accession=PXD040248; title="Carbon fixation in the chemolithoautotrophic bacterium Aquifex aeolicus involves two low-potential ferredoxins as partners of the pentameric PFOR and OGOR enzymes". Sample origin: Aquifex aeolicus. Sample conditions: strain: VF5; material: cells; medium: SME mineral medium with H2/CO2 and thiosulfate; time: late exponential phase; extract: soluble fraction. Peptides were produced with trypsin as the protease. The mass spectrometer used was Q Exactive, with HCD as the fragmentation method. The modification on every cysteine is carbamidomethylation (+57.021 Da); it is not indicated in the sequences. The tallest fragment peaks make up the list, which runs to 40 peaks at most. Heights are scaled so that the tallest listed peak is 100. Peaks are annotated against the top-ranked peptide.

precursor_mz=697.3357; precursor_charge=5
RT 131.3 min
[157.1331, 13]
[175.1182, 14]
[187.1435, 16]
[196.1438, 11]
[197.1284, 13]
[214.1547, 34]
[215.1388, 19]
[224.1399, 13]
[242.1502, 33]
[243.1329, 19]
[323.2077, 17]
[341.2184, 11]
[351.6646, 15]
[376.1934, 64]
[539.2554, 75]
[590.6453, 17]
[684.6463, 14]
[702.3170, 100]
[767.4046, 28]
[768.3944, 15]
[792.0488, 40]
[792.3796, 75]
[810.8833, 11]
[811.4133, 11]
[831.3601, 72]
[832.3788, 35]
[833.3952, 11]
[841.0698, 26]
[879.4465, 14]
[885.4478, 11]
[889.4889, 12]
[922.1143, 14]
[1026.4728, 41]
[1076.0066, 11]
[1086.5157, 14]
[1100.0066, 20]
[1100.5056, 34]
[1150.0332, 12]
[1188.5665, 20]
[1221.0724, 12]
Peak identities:
175.1182,y1
197.1284,internal-VP
214.1547,a2
215.1388,internal-LE-CO
224.1399,b2-H2O
242.1502,b2
243.1329,internal-LE
323.2077,b3-H2O
341.2184,b3
351.6646,y5 2+
376.1934,y3
539.2554,y4
702.3170,y5
831.3601,y6
Assignment: QIVPISALEKEREEHDWESDFLEYYSNR [0.90]
Modified residues: none
Chemical formula: C155H228N40O52
Error: -0.1 ppm
Backbone bonds with an ion: 7 of 27
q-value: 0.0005
Protein's organism: Aquifex aeolicus
Stretches of unproven order: Q1-I2, P4-L22, S26-N27